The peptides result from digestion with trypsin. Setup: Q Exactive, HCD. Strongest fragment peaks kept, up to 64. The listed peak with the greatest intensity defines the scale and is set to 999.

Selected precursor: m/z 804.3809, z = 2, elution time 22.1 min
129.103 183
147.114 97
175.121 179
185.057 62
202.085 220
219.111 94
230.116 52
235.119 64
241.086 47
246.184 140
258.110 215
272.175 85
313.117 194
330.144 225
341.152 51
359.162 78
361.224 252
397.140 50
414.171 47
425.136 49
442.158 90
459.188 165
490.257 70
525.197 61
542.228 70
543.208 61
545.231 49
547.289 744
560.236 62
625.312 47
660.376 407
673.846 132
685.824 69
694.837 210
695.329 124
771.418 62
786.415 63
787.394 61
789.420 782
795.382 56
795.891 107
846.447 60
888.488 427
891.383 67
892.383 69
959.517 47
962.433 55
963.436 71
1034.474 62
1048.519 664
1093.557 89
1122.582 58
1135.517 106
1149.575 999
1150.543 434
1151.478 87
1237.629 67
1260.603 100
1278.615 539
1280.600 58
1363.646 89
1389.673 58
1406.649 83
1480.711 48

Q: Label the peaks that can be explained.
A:
y10	1149.575
y7	789.420
y5	547.289
y9	1048.519
y11	1278.615
y8	888.488
y6	660.376
y3	361.224
b3	330.144
b2	202.085
internal QE	258.110
y12-H2O 2+	694.837
b3-NH3	313.117
y1	175.121
b4	459.188
y12-NH3 2+	695.329
y11-H2O	1260.603
b4-NH3	442.158
internal QET	359.162
b5-H2O	542.228
b5	560.236
b2-NH3	185.057
b5-NH3	543.208
prec-H2O 2+	795.382
internal QE-CO	230.116
internal QET-H2O	341.152

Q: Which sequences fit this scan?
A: SNQETC(cam)VEIGESVR
Conf.: 99%
Alternatives: n/a

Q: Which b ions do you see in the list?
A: b2, b3, b4 and b5.